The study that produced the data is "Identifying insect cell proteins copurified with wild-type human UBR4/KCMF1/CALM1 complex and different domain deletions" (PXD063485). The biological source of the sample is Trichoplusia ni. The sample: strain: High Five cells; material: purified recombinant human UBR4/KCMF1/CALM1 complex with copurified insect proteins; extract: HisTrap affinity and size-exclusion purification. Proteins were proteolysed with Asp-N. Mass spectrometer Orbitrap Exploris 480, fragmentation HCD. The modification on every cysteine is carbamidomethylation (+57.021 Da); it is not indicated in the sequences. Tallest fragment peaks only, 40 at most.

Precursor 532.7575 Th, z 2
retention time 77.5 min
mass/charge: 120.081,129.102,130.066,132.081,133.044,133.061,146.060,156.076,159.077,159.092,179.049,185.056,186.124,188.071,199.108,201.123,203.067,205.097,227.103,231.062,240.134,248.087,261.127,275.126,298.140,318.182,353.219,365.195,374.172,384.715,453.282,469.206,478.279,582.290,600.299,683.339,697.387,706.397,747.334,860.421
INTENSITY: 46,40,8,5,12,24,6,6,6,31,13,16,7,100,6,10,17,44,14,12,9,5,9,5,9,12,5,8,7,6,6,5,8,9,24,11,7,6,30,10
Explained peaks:
m/z 205.10: y1
m/z 159.09: immonium W
m/z 747.33: b6
m/z 600.30: b5
m/z 203.07: a2
m/z 318.18: y2
m/z 231.06: b2
m/z 683.34: b6-CH4SO
m/z 860.42: b7
m/z 582.29: b5-H2O
m/z 374.17: b6++
m/z 706.40: y5
m/z 469.21: b4-H2O
Proposed peptide: DDQKLM(ox)IW
Match confidence: firm, 99%
Modified residues: oxidation on M6
Calculated monoisotopic mass: 1063.5008 Da
Precursor mass error: -0.4 ppm
Explained intensity: 35%
Cleavages seen: 5 of 7
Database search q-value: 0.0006
From protein: Probable histone-binding protein Caf1 (LOC113509042, A0A7E5X604)
Location: 250-257
Neutral mass: 1063.500 Da
Order not shown by the fragments: K4-L5